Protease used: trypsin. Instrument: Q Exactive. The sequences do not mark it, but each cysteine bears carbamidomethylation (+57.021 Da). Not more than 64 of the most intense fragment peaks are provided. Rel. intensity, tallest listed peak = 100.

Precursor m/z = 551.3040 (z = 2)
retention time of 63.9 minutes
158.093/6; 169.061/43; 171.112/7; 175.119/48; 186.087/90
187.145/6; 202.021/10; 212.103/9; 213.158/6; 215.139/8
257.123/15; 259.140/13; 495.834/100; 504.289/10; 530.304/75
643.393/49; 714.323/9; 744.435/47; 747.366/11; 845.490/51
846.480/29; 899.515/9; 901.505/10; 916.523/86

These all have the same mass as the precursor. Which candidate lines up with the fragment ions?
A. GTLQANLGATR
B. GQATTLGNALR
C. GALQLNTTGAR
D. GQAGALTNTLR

Answer: B (GQATTLGNALR). Looking at matched b and y ions, we get 1 for A, 8 for B, 1 for C and 5 for D.

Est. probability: 0.99
Fragment ions: {"a2": 158.093, "b2-NH3": 169.061, "int. LG": 171.112, "y1": 175.119, "b2": 186.087, "int. TL-CO": 187.145, "int. TL": 215.139, "b3": 257.123, "y5": 530.304, "y6": 643.393, "y7": 744.435, "y8": 845.490, "y9": 916.523}